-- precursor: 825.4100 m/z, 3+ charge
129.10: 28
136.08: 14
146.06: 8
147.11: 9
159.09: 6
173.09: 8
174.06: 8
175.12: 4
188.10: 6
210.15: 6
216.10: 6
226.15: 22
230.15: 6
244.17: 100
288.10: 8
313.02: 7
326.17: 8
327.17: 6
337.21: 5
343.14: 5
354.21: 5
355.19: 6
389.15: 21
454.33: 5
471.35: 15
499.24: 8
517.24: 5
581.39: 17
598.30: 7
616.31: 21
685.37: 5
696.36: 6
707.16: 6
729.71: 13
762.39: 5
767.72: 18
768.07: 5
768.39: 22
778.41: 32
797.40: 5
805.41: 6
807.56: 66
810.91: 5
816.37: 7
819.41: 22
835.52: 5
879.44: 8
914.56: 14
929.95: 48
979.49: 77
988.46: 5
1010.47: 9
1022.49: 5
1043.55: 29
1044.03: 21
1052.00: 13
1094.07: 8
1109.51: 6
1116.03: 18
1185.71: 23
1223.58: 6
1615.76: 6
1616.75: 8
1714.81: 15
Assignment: (ac)-MNTKVTSDWYYARSPFLQPK (very strong, 99%)
PTMs: acetylation on the N-terminus | Mass error: -0.7 ppm | Matched intensity: 63% | From protein: FYVE and coiled-coil domain-containing protein 1 (FYCO1, Q9BQS8) | Protein positions: 126-145 | Species: Homo sapiens | Measured neutral mass: 2473.208 Da
Fragment matches:
244.17  y2
979.49  y16(2+)
929.95  y15(2+)
778.41  y12(2+)
1043.55  y17(2+)
129.10  y1-H2O
226.15  y2-H2O
819.41  precursor-H2O(3+)
389.15  b3
616.31  b5
1116.03  b18(2+)
767.72  y19(3+)
136.08  immonium Y
729.71  y18(3+)
1052.00  b17(2+)
147.11  y1
499.24  b4-H2O
174.06  b1
288.10  b2
879.44  y14(2+)
146.06  a1
1094.07  y18(2+)
598.30  b5-H2O
230.15  internal-TK
355.19  y3-NH3
188.10  internal-NT-CO
159.09  immonium W
216.10  internal-NT
354.21  y3-H2O
517.24  b4
685.37  y11(2+)

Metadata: The sample was prepared from Homo sapiens. Which fragmentation method? HCD.